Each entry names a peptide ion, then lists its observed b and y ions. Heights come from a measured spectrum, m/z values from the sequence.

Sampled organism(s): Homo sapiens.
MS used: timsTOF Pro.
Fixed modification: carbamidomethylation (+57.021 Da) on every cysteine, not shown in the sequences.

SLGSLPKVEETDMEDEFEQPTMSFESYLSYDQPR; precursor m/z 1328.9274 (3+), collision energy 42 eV
345.177 [62.8] = b4
515.257 [100.0] = y4
765.353 [47.4] = y6
878.437 [33.3] = y7
910.912 [98.7] = y15^2
974.941 [93.6] = y16^2
1039.462 [55.1] = y17^2
1041.500 [48.7] = y8
1082.983 [83.3] = b19^2
1128.532 [15.4] = y9
1141.610 [46.1] = b11
1182.033 [75.6] = b21^2
1235.031 [61.5] = y20^2
1291.070 [91.0] = b23^2

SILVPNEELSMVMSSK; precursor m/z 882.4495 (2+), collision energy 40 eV
314.207 [73.7] = b3
413.276 [100.0] = b4
452.217 [43.1] = y4
551.286 [51.9] = y5
624.372 [47.5] = b6
682.326 [37.5] = y6
769.358 [26.9] = y7
882.442 [65.0] = y8
882.457 [46.2] = b8
1011.485 [25.6] = y9
1351.623 [39.4] = y12
1450.692 [15.6] = y13

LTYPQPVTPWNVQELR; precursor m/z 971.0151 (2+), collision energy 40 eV
545.304 [91.9] = y4
603.314 [100.0] = b5
644.373 [57.7] = y5
799.435 [61.3] = b7
900.483 [80.2] = b8
1041.548 [50.4] = y8
1241.664 [27.9] = y10

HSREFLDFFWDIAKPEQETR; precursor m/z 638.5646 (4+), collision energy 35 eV
329.159 [58.4] = b5^2
443.214 [67.1] = b7^2
516.749 [87.3] = b8^2
533.268 [16.8] = y4
590.283 [58.4] = b9^2
593.807 [57.7] = y10^2
657.310 [32.2] = b5
662.310 [51.0] = y5
686.846 [100.0] = y11^2
740.836 [71.8] = b11^2
759.363 [79.2] = y6
760.381 [41.6] = y12^2
770.394 [16.8] = b6
885.421 [44.3] = b7
887.458 [29.5] = y7
958.495 [25.5] = y8
1032.490 [21.5] = b8
1179.558 [40.3] = b9
1186.606 [32.9] = y10
1372.686 [16.8] = y11

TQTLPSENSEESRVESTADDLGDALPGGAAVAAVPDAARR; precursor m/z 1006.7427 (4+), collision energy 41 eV
331.161 [81.8] = b3
444.245 [100.0] = b4
628.330 [57.6] = b6
689.881 [74.8] = y15^2
982.021 [77.8] = y21^2
1169.093 [80.8] = y25^2
1233.615 [74.8] = y26^2

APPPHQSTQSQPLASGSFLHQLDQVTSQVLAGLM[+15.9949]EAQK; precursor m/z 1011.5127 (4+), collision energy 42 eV
275.171 [79.4] = y2
602.324 [78.4] = y11^2
622.286 [61.9] = y5
645.840 [91.7] = y12^2
696.364 [100.0] = y13^2
735.371 [78.4] = y6
764.381 [71.1] = b15^2
792.392 [72.2] = y7
863.429 [90.7] = y8
966.484 [82.5] = b19^2
976.513 [35.1] = y9
1075.582 [44.3] = y10
1159.549 [36.1] = b11
1326.662 [54.6] = b25^2
1420.702 [74.2] = b27^2
1618.847 [84.5] = y15

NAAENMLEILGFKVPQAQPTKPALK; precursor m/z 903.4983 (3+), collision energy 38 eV
386.167 [95.9] = b4
428.287 [50.0] = y4
477.293 [100.0] = y9^2
589.848 [71.3] = y11^2
639.382 [75.4] = y12^2
754.482 [44.3] = y7
765.903 [54.1] = b14^2
862.017 [66.4] = y16^2
873.377 [17.2] = b8
882.541 [59.0] = y8
918.559 [44.3] = y17^2
953.578 [42.6] = y9
983.080 [90.2] = y18^2
986.461 [25.4] = b9
1039.622 [63.1] = y19^2
1178.689 [8.2] = y11
1226.685 [51.7] = y22^2
1262.204 [67.2] = y23^2